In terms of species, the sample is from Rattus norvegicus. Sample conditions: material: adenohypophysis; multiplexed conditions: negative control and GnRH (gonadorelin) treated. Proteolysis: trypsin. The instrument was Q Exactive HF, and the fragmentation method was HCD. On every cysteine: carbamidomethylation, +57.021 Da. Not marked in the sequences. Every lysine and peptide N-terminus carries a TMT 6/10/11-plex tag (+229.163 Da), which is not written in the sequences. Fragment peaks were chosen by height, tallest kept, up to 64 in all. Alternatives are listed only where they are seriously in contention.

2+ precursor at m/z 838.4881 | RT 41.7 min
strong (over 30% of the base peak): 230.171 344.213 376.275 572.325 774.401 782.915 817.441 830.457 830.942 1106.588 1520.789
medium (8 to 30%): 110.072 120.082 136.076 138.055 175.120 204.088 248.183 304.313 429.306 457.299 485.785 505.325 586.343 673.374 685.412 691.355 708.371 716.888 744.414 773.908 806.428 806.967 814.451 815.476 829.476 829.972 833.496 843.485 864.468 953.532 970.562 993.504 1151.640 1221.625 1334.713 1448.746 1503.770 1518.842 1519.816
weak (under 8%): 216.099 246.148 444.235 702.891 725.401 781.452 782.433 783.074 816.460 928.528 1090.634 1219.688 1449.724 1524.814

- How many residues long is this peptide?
  11 residues in total.

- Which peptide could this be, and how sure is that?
  NLESAVSQIEK - 99%

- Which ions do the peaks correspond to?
  whole tag 230.171; b1 344.213; y1 376.275; b2 457.299; p-17^2 829.972; y5 833.496; b3 586.343; a2 429.306; y2 505.325; b5 744.414; b6 843.485; p-18^2 829.476; b4 673.374; y5-18 815.476; y8 1090.634; y5-17 816.460; y9 1219.688

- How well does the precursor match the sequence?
  Theoretical m/z 838.4852; mass error +3.5 ppm.